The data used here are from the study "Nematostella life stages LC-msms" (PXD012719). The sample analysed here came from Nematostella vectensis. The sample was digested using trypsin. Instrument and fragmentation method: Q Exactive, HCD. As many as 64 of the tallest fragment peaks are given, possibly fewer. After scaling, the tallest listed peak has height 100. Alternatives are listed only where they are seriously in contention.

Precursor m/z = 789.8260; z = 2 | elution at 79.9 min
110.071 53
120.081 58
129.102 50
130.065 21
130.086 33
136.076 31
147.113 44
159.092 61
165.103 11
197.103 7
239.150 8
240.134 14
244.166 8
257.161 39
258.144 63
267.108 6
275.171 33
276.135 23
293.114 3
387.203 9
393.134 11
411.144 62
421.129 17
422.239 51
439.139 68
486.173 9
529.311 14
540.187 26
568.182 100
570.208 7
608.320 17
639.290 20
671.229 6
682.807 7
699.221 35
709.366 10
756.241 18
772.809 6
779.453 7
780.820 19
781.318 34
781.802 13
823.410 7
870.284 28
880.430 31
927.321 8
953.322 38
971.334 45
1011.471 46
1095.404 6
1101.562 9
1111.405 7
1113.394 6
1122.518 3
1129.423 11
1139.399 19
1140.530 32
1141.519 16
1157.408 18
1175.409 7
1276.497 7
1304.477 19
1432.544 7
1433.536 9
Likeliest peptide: C[Pyro-carbamidomethyl]ASHEMGNTWFQK
Match confidence: moderate, 75%
Other candidates: something else - very low, 25%
Observed mass: 1577.637 Da
Peak annotations: 110.071 immonium H | 120.081 immonium F | 129.102 y1-H2O | 130.086 y1-NH3 | 147.113 y1 | 159.092 immonium W | 257.161 y2-H2O | 258.144 y2-NH3 | 267.108 int. HE | 275.171 y2 | 276.135 int. FQ | 411.144 a4 | 421.129 b4-H2O | 422.239 y3 | 439.139 b4 | 486.173 b9^2+ | 540.187 a5 | 568.182 b5 | 570.208 b10-H2O^2+ | 608.320 y4 | 639.290 y10^2+ | 671.229 a6 | 682.807 y11^2+ | 699.221 b6 | 709.366 y5 | 756.241 b7 | 780.820 parent-H2O^2+ | 781.318 parent-NH3^2+ | 823.410 y6 | 870.284 b8 | 880.430 y7 | 953.322 b9-H2O | 971.334 b9 | 1011.471 y8 | 1129.423 a10 | 1139.399 b10-H2O | 1157.408 b10 | 1304.477 b11 | 1432.544 b12 | 1433.536 b12 isotope